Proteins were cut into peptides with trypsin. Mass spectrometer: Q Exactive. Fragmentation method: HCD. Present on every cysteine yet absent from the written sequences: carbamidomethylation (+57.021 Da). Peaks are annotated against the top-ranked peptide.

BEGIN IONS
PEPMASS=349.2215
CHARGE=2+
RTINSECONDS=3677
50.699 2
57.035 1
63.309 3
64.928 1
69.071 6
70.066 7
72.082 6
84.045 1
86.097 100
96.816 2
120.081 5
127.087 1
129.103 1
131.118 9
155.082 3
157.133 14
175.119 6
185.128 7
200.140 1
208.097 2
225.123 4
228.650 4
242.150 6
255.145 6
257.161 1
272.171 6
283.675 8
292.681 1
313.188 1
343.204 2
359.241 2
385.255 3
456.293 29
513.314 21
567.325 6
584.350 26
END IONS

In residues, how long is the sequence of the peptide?
The peptide is 7 residues long.

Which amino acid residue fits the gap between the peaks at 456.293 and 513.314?
Between the peaks lies a gap of 57.021, matching glycine (G), for which the residue mass is 57.021.

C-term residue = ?
Residue: arginine (R).

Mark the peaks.
175.119: y1
359.241: y3
456.293: y4
228.650: y4++
513.314: y5
257.161: y5++
584.350: y6
292.681: y6++
185.128: b2
242.150: b3
567.325: y6-NH3
157.133: a2
127.087: GP-CO internal
155.082: GP internal
70.066: immonium P
86.097: immonium L/I

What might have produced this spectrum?
  IAGPLAR (95%)

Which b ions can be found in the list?
b2 and b3.

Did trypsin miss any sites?
The peptide contains none.

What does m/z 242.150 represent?
The m/z 242.150 peak is b3, meaning the first 3 residues (IAG), charge 1+.